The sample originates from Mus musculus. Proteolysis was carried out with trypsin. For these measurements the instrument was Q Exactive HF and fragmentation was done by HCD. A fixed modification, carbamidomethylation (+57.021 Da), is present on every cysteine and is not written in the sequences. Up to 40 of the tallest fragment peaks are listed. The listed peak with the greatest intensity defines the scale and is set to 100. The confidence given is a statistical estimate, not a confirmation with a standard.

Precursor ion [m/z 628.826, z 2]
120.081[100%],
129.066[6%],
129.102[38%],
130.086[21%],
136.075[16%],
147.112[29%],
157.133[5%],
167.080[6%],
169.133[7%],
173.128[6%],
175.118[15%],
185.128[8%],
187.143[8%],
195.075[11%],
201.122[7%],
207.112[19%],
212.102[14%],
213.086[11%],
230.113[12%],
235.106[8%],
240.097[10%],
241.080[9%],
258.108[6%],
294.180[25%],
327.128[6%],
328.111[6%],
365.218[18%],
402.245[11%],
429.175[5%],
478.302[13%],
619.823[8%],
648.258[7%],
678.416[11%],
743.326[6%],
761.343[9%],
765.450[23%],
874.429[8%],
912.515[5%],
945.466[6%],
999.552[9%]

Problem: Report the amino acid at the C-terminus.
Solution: Lysine, i.e. K.

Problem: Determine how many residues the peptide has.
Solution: It has 11 residues.

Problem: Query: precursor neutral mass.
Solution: Computed: 1255.637 Da. Method: (m/z − 1.00728) × 2.

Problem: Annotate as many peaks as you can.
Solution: 147.112 is y1; 294.180 is y2; 365.218 is y3; 478.302 is y4; 678.416 is y6; 765.450 is y7; 912.515 is y8; 999.552 is y9; 258.108 is b2; 129.102 is y1-H2O; 130.086 is y1-NH3; 240.097 is b2-H2O; 241.080 is b2-NH3; 327.128 is b3-H2O; 328.111 is b3-NH3; 648.258 is b6-H2O; 761.343 is b7-H2O; 874.429 is b8-H2O; 945.466 is b9-H2O; 230.113 is a2; 619.823 is precursor-H2O++; 157.133 is LA-CO internal; 173.128 is SI-CO internal; 185.128 is LA internal; 201.122 is SI internal; 207.112 is SF-CO internal; 235.106 is SF internal; 120.081 is imm. F

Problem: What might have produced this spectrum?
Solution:
1) QESFSSILAFK, probability 99%

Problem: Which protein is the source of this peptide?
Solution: Cholesterol transporter ABCA5 (Abca5, Q8K448), residues 1560 to 1570.

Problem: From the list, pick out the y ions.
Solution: y1, y2, y3, y4, y6, y7, y8 and y9.